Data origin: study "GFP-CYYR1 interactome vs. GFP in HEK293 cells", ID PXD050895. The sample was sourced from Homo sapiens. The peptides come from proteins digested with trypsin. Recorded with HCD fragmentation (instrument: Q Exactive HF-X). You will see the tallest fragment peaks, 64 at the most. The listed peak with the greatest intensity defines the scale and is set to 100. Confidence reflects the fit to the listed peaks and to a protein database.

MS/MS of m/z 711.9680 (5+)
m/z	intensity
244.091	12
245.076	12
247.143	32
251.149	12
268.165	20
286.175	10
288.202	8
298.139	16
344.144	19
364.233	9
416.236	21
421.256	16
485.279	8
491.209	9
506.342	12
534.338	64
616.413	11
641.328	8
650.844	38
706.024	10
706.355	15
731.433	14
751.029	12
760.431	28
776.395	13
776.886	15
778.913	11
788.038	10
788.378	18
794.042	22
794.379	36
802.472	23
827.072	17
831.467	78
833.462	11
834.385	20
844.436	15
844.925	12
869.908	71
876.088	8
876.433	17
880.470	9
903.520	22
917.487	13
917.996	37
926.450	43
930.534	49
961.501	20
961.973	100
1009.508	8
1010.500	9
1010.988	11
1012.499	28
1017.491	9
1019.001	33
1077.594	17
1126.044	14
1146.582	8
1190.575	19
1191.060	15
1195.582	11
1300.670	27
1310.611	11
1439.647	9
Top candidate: LHLGIPEAVFVEDVDSFMKQPGNETADTVLK[Formyl]K - toss-up, 60% / LHLGIPEAVFVEDVDSFMKQPGNETADT[Formyl]VLKK - long shot, 20%
Positional isomers that this scan does not fully resolve.
Neutral mass: 3554.804 Da
Assignments (first sequence):
y5	616.413
y6	731.433
y7	802.472
y7+++	268.165
y8	903.520
y10	1146.582
y12	1300.670
y12++	650.844
y14++	778.913
y15++	844.436
y17++	961.501
y17+++	641.328
y18++	1019.001
y20++	1126.044
y20+++	751.029
y21++	1190.575
y21+++	794.042
y22+++	827.072
y23+++	876.088
b2	251.149
b3	364.233
b4	421.256
b5	534.338
b7	760.431
b8	831.467
b8++	416.236
b9	930.534
b10	1077.594
y2-NH3	286.175
y13-NH3++	706.355
y18-NH3++	1010.500
a5	506.342
internal NE	244.091
internal ED	245.076
internal VF	247.143
internal PEA	298.139
internal VED	344.144
internal FVED	491.209
y21+++ M+1	794.379